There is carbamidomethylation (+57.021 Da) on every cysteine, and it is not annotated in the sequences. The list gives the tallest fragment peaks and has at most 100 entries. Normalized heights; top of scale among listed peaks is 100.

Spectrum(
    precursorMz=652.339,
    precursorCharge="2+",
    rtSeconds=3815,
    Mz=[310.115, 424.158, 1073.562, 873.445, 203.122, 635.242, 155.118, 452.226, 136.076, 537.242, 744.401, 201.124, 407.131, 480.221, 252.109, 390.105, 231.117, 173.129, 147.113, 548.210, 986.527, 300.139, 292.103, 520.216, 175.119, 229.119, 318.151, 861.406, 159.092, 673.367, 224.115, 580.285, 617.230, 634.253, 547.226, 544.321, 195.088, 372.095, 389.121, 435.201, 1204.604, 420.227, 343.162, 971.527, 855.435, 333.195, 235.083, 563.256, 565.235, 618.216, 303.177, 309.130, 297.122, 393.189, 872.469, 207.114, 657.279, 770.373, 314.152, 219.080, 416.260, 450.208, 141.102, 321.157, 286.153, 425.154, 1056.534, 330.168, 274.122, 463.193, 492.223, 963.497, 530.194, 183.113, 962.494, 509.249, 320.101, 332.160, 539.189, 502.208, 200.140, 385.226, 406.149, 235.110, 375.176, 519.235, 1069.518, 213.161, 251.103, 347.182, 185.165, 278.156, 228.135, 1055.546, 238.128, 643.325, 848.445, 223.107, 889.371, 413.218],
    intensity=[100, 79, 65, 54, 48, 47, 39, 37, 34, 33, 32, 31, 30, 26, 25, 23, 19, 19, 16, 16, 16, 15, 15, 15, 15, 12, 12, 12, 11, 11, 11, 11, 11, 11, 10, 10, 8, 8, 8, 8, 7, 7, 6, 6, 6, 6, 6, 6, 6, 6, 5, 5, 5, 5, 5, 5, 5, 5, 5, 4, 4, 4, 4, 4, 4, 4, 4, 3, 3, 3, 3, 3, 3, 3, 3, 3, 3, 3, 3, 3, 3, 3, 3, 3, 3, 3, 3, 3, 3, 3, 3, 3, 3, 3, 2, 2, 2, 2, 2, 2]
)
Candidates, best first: {"VMSIEAEQLQR": "99%"}
Molecular formula: C54H94N16O19S
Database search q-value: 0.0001
Source protein: N-acetyl-glucosamine-6-phosphate isomerase (692994, Q2F5I1)
Order not fixed by the main ion series: none
Assigned peaks: 175.12 [y1]; 203.12 [a2]; 231.12 [b2]; 286.15 [y2-NH3]; 300.14 [b3-H2O]; 303.18 [y2]; 318.15 [b3]; 330.17 [int SIE]; 413.22 [b4-H2O]; 416.26 [y3]; 544.32 [y4]; 673.37 [y5]; 744.40 [y6]; 855.44 [y7-H2O]; 873.45 [y7]; 986.53 [y8]; 1055.55 [y9-H2O]; 1056.53 [y9-NH3]; 1073.56 [y9]; 1204.60 [y10]

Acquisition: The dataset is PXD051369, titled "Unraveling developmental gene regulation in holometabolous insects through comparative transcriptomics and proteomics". The biological material was derived from Bombyx mori. Experimental condition: material: whole animal; time: egg, freshly laid (white); stage: egg. Enzyme used for proteolysis: trypsin. The spectra come from Orbitrap Exploris 480, and fragmentation was by HCD.